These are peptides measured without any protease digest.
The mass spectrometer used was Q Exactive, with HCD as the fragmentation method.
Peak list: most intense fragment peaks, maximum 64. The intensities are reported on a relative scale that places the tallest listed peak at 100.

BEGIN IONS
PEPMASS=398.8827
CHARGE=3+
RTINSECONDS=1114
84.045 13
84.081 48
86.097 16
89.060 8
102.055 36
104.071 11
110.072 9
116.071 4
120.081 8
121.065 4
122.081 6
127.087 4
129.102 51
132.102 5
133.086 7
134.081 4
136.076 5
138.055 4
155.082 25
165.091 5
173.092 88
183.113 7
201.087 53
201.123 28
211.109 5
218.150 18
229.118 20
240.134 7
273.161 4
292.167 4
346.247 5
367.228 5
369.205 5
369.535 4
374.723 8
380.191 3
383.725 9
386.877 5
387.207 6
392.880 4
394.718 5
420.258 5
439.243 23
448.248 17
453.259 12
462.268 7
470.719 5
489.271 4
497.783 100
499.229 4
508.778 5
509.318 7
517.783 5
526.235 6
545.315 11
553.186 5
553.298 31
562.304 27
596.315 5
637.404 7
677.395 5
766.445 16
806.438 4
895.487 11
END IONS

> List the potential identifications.
AEVEEKYKKA, probability 0.99

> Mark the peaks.
84.045 = imm E-18, 84.081 = imm K-17, 102.055 = imm E, 136.076 = imm Y, 173.092 = a2, 201.087 = b2, 201.123 = y2-17, 211.109 = internal EV-18, 218.150 = y2, 229.118 = internal EV, 292.167 = internal KY, 346.247 = y3, 374.723 = y6-18^2, 383.725 = y6^2, 392.880 = precursor-18^3, 420.258 = internal KYK, 439.243 = y7-18^2, 448.248 = y7^2, 489.271 = y8-17^2, 497.783 = y8^2, 553.298 = b9^2, 562.304 = y9^2, 637.404 = y5, 766.445 = y6, 895.487 = y7

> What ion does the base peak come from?
m/z 497.783 is labelled y8^2, which refers to the last 8 residues (VEEKYKKA), charge 2+.

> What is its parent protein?
Leucine-rich repeat flightless-interacting protein 1 (LRRFIP1, Q32MZ4), residues 165 to 174.

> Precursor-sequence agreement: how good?
The m/z should be 398.8837 in theory, so the error is -2.5 ppm.

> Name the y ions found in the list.
y2, y3, y5, y6, y7, y8 and y9.